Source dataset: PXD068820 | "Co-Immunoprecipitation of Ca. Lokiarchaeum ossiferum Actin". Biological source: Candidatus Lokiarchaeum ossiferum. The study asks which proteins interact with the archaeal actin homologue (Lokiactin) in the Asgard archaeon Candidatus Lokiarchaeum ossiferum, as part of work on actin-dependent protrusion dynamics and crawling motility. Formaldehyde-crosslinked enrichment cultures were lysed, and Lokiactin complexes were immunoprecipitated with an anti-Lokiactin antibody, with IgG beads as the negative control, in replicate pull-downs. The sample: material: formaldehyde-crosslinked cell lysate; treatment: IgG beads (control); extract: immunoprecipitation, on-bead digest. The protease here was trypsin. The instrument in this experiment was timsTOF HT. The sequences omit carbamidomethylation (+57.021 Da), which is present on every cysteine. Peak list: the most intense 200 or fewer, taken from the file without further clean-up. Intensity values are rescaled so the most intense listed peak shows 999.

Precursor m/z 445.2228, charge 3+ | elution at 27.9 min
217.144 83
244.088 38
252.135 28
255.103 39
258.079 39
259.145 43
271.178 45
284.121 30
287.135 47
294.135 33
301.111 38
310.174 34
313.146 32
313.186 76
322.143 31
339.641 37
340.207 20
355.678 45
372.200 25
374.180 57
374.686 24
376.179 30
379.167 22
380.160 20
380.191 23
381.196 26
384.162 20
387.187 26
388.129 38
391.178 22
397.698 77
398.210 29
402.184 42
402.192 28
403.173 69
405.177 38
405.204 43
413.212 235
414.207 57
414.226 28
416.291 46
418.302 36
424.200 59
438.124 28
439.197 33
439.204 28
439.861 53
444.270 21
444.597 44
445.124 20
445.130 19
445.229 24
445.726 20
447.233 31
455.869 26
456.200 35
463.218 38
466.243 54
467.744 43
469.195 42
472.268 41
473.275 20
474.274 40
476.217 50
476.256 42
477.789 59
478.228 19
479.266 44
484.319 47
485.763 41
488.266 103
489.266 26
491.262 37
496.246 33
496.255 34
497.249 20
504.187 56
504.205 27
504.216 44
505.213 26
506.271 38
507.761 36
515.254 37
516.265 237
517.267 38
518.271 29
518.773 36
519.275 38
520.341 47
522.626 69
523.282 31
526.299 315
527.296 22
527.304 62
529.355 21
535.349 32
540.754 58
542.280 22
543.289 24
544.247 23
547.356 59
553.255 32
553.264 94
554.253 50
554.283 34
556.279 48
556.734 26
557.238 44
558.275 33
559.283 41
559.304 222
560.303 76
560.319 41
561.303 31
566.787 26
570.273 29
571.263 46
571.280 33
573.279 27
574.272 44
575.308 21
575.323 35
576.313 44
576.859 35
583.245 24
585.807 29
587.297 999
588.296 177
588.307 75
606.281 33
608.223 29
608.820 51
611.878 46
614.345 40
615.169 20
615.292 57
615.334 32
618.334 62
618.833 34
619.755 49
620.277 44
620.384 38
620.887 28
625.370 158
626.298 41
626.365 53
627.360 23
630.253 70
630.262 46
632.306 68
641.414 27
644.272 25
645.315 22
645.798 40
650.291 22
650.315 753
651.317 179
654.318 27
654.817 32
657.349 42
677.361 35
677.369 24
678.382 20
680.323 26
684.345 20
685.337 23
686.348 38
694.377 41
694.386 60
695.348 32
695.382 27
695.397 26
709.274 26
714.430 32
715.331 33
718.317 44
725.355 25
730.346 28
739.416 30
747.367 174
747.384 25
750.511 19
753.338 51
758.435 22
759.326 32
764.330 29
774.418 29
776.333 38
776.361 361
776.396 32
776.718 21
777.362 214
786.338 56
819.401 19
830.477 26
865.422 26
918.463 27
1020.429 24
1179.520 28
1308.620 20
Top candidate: DRMIAPPGEGYK, 0.99
PTMs: none
Formula: C58H92N16O18S
Monoisotopic mass: 1332.6496 Da
Share of listed intensity explained: 33%
Bonds covered: 7 of 11
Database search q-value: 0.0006
Residues whose order the peaks leave open: D1-M3, E9-G10, Y11-K12
Peak annotations:
252.135	internal PPG
310.174	y2
374.180	y7++
403.173	b3
466.243	y9++
472.268	internal RMIA
473.275	internal RMIA M+1
478.228	y4-H2O
488.266	a4
489.266	a4 M+1
496.246	y4
497.249	y4 M+1
504.205	internal PGEGY
516.265	b4
517.267	b4 M+1
553.264	y5
559.304	a5
560.303	a5 M+1
561.303	a5 M+2
570.273	b5-NH3
587.297	b5
588.296	b5 M+1
632.306	y6-H2O
650.315	y6
651.317	y6 M+1
684.345	b6
730.346	y7-NH3
747.367	y7